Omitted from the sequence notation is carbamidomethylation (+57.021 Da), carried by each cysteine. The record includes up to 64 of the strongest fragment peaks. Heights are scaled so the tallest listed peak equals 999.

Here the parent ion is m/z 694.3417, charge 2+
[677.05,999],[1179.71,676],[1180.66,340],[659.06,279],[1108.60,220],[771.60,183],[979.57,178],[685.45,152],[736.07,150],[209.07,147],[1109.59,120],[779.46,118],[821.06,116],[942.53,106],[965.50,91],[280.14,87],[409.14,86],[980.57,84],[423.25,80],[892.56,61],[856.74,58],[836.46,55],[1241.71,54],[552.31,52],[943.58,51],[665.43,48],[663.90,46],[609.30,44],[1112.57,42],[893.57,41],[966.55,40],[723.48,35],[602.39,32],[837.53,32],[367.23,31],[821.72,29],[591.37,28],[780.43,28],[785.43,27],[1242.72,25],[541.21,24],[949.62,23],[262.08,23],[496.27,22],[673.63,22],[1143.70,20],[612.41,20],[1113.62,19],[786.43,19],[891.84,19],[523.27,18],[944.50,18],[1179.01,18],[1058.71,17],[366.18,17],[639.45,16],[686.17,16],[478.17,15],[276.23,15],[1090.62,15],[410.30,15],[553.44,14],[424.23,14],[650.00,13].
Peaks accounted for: 276.23: y2, 423.25: y3, 552.31: y4, 665.43: y5, 779.46: y6, 892.56: y7, 979.57: y8, 1108.60: y9, 1179.71: y10, 659.06: y11 2+, 209.07: b2, 280.14: b3, 409.14: b4, 496.27: b5, 609.30: b6, 723.48: b7, 836.46: b8, 965.50: b9, 1112.57: b10, 1241.71: b11, 1090.62: y9-H2O, 262.08: b3-H2O, 591.37: b6-H2O, 685.45: prec-H2O 2+, 410.30: b4 isotope, 424.23: y3 isotope, 553.44: y4 isotope, 780.43: y6 isotope, 837.53: b8 isotope, 893.57: y7 isotope, 966.55: b9 isotope, 980.57: y8 isotope, 1109.59: y9 isotope, 1113.62: b10 isotope, 1180.66: y10 isotope, 1242.72: b11 isotope
Peptide call: AHAESINLEFEK (prob. 0.99)
Modifications: none
Elemental formula: C61H94N16O21
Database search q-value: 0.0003
Protein: aspartate-semialdehyde dehydrogenase (CHLRE_09g389689v5, A8J173)
Location: 277-288
Observed mass: 1386.669 Da
Stretches of unproven order: none

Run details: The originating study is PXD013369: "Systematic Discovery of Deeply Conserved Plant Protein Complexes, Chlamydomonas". Derived from Chlamydomonas reinhardtii. Sample conditions: run type: fraction series; strain: UTEX 2337 (cell wall-less); material: whole cells; extract: nuclear extract (CelLytic PN kit); method: size exclusion fractionation (BioSep-SEC-s4000), Orbitrap Fusion; fraction: 34. Peptides were generated by digestion with trypsin. Low-resolution MS/MS; allow 0.5 m/z on fragment masses.